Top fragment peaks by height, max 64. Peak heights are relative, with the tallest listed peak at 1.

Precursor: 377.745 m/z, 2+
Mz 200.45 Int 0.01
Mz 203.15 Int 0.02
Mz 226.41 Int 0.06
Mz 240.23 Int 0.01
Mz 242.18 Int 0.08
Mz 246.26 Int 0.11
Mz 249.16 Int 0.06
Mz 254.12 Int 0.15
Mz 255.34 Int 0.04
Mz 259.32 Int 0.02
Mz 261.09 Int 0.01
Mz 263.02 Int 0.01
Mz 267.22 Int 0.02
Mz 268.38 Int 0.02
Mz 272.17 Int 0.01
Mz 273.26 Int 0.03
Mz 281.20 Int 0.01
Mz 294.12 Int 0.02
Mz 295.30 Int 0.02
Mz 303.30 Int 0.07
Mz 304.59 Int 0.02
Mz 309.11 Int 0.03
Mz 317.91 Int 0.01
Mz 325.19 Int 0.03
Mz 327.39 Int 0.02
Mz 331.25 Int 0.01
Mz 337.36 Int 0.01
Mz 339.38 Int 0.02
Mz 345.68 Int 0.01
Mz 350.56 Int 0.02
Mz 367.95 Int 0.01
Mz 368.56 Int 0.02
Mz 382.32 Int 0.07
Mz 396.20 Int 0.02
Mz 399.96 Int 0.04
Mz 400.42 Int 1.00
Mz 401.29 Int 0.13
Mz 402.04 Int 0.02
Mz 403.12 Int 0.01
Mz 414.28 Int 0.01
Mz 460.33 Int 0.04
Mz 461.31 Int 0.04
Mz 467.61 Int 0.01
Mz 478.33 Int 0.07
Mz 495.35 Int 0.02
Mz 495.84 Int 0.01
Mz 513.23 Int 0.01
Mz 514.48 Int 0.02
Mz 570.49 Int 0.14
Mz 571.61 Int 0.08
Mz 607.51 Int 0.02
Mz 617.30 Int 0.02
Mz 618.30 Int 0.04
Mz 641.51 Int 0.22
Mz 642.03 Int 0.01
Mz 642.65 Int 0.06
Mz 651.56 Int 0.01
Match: LAGIPGVK, confident, 99%
Mods: none | Formula: C35H63N9O9 | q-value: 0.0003
Labelled peaks: y2 246.26; y3 303.30; y4 400.42; y6 570.49; y7 641.51; b3 242.18; y4-H2O 382.32; a4 327.39; y4 13C 401.29

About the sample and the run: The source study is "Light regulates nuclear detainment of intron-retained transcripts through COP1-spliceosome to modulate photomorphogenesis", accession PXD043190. This one is from Arabidopsis thaliana. Experimental condition: genotype: DCS4 overexpression (Flag tag); treatment: immunoprecipitation bait DCS4 (Flag tag). enzyme=trypsin. The peptide ions were fragmented by HCD; the mass spectrometer was Orbitrap Fusion. Expect fragment mass errors of up to 0.5 m/z.